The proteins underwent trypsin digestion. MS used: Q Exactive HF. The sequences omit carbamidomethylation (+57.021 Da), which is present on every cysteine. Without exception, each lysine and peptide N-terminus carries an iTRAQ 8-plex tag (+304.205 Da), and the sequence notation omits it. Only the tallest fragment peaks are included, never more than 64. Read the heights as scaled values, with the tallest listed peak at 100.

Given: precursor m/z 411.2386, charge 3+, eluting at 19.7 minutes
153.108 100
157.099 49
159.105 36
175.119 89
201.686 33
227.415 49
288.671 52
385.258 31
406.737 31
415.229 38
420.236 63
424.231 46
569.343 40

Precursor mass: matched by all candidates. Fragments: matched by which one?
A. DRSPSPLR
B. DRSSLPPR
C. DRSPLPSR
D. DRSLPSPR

A, which is DRSPSPLR.

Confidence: high, 98%
Fragment matches:
175.119  y1
385.258  y3
569.343  y5
406.737  y7^2
420.236  b1
288.671  b2^2
424.231  b5^2
415.229  b5-18^2